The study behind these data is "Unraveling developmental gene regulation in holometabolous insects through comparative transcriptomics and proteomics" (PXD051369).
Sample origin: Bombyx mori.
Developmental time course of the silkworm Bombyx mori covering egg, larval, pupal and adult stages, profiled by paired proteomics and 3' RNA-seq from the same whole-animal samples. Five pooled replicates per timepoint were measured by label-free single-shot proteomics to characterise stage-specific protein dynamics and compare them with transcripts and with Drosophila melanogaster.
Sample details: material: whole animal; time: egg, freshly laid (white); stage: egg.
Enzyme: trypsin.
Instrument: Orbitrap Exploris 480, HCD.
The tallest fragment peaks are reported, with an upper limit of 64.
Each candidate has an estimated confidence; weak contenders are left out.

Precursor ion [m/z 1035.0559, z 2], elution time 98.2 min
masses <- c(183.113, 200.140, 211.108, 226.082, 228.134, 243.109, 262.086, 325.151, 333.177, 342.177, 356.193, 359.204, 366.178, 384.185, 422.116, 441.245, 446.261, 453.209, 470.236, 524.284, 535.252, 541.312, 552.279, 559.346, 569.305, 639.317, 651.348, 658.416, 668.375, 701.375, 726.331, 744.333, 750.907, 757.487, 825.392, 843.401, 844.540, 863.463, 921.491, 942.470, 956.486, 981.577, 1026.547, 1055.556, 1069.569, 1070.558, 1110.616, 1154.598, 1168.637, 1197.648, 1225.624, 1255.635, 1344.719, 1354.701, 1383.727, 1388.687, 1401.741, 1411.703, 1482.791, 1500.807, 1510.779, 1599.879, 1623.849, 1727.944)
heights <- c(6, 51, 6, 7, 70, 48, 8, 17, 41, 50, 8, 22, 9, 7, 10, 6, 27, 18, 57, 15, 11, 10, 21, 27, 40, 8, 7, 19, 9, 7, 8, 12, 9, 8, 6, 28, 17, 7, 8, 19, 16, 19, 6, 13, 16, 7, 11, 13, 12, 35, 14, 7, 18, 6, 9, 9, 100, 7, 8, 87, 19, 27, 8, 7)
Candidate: NLNQVVGFSEHSVVLLGEK
Estimated probability: 0.99
Molecular formula: C92H149N25O29
Monoisotopic mass: 2068.0953 Da
Share of listed intensity explained: 76%
Bonds covered: 14 of 18
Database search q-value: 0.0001
Observed mass: 2068.097 Da
Order not shown by the fragments: N1-L2, H11-S12, G17-K19
Fragment annotation:
| m/z | ion |
|---|---|
| 1401.741 | y13 |
| 1500.807 | y14 |
| 228.134 | b2 |
| 470.236 | b4 |
| 200.140 | a2 |
| 342.177 | b3 |
| 243.109 | internal-NQ |
| 333.177 | y3 |
| 569.305 | b5 |
| 1197.648 | y11 |
| 559.346 | y5 |
| 446.261 | y4 |
| 1599.879 | y15 |
| 552.279 | b5-NH3 |
| 942.470 | b9-NH3 |
| 1510.779 | b14 |
| 981.577 | y9 |
| 658.416 | y6 |
| 1344.719 | y12 |
| 453.209 | b4-NH3 |
| 325.151 | b3-NH3 |
| 1110.616 | y10 |
| 541.312 | a5 |
| 750.907 | y14++ |
| 668.375 | b6 |
| 1383.727 | y13-H2O |
| 757.487 | y7 |
| 356.193 | internal-LNQ |
| 921.491 | y17++ |
| 1623.849 | b15 |
| 1482.791 | y14-H2O |
| 1411.703 | b13 |
| 651.348 | b6-NH3 |
| 1727.944 | y16 |
| 701.375 | y13++ |
| 441.245 | internal-NQVV |
| 211.108 | b2-NH3 |
| 1026.547 | precursor-NH3++ |